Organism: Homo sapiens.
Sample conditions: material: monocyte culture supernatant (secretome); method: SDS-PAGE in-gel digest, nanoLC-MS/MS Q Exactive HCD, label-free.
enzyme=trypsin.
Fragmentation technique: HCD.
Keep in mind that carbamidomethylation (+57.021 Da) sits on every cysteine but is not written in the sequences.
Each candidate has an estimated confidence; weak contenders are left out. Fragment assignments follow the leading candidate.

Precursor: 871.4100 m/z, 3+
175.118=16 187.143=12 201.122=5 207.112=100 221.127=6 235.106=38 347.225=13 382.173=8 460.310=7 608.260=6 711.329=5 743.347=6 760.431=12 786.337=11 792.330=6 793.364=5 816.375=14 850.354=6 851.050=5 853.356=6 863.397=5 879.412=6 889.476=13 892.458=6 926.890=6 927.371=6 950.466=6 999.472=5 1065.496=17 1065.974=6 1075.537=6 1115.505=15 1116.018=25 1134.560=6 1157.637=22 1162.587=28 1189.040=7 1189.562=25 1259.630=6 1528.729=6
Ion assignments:
201.122,int(LS)
207.112,a2
235.106,b2
347.225,y3
382.173,b3
460.310,y4
760.431,y6
853.356,b14-NH3^2+
889.476,y7
892.458,y14^2+
1075.537,y8
1115.505,y18^2+
1162.587,y9
1189.040,y19^2+
Best hit: SFFTDDDKQDHLSWEWNLSIK picked at isotope +1, moderate / SFFTDDDKQ(+0.98)DHLSWEWNLSIK, very weak
The extra dalton could be deamidation or an isotope peak.
From protein: Rho GDP-dissociation inhibitor 2 (ARHGDIB, P52566)
Protein positions: 176-196